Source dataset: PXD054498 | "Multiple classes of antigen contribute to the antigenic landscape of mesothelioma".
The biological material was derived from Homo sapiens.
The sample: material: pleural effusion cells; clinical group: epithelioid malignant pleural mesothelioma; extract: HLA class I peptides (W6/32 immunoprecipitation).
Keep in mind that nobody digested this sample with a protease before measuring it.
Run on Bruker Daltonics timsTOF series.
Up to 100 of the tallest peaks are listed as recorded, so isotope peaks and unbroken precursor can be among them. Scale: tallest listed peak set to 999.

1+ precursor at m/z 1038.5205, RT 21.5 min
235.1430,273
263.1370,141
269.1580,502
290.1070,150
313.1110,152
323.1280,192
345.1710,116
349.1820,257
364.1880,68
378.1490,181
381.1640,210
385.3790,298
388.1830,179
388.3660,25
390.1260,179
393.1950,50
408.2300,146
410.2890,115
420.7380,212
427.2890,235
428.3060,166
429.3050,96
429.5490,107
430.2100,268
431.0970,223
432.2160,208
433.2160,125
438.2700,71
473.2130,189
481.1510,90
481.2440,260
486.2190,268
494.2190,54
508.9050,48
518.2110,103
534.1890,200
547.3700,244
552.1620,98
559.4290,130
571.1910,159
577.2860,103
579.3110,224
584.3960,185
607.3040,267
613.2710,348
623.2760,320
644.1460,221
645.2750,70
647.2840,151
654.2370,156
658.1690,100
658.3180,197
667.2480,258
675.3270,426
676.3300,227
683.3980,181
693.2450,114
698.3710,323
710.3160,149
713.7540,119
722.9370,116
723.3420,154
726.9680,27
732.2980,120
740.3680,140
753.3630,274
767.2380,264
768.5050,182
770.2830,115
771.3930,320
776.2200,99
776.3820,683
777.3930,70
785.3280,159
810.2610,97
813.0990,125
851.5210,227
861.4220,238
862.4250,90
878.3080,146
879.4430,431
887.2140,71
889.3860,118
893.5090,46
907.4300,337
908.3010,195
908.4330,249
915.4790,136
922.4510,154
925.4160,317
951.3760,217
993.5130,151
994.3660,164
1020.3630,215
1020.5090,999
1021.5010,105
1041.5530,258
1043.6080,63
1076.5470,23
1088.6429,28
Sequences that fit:
#1 VYTSGVYHI, probability 0.99
Error: -4.8 ppm
Matched intensity: 27%
Bond coverage: 5 of 8
Protein: Tensin-2 (TNS2, Q63HR2)
Protein's organism: Homo sapiens
Annotated peaks:
m/z 235.1430: a2
m/z 263.1370: b2
m/z 269.1580: y2
m/z 345.1710: TSGV internal
m/z 364.1880: b3
m/z 432.2160: y3
m/z 433.2160: y3 iso1
m/z 579.3110: a6
m/z 607.3040: b6
m/z 675.3270: y6
m/z 676.3300: y6 iso1
m/z 776.3820: y7
m/z 777.3930: y7 iso1
m/z 889.3860: b8-H2O
m/z 907.4300: b8
m/z 908.4330: b8 iso1
m/z 1020.5090: p-H2O
m/z 1021.5010: p-H2O iso1